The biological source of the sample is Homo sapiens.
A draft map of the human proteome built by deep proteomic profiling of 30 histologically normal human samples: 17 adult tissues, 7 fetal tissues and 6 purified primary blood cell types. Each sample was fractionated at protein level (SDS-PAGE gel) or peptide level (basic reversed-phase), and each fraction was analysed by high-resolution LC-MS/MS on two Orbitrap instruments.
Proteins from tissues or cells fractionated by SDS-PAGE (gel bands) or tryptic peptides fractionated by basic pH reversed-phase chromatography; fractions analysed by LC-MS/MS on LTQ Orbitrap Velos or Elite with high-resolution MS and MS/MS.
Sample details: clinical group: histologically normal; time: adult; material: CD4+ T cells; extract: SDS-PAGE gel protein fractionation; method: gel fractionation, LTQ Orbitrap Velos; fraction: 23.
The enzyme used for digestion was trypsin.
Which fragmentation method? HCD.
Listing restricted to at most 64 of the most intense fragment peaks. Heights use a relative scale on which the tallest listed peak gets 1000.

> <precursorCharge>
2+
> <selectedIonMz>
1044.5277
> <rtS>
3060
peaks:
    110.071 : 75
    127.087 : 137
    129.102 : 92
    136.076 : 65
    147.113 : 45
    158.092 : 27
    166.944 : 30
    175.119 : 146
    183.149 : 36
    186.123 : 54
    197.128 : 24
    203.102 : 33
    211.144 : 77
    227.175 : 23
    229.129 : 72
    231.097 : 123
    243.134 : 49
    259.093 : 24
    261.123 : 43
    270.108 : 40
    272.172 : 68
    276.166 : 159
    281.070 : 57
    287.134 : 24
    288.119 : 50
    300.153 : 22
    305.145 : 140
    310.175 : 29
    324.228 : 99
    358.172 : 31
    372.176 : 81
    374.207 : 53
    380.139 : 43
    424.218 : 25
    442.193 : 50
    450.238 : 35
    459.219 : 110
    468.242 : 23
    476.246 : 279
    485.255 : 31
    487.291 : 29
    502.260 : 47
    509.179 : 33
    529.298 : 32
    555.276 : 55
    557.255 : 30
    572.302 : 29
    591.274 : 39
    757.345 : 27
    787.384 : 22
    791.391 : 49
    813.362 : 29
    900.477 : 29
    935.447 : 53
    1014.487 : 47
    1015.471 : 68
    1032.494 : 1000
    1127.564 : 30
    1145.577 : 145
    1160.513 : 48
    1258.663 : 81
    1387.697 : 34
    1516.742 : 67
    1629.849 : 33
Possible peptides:
#1 (+43.01)-TEGKIEELLPGSSIDAETR (prob. 70%)
#2 TEGK(+43.01)IEELLPGSSIDAETR (prob. 25%)
The doubt is over which residue is modified.
Protein: Serpin B9 (SERPINB9, P50453)
Location: 140-158
Fragment ions, assuming the first: 175.119 y1 | 276.166 y2 | 476.246 y4 | 591.274 y5 | 791.391 y7 | 935.447 y9 | 1032.494 y10 | 1145.577 y11 | 1258.663 y12 | 1387.697 y13 | 1516.742 y14 | 459.219 b4 | 572.302 b5 | 158.092 y1-NH3 | 1014.487 y10-H2O | 1015.471 y10-NH3 | 1127.564 y11-H2O | 442.193 b4-NH3 | 555.276 b5-NH3 | 813.362 b7-NH3 | 183.149 internal-LP-CO | 186.123 internal-GK | 203.102 internal-ET-CO | 211.144 internal-LP | 227.175 internal-LL | 231.097 internal-ET | 243.134 internal-IE | 259.093 internal-EE | 300.153 internal-IDA | 324.228 internal-LLP | 372.176 internal-IEE | 557.255 internal-PGSSID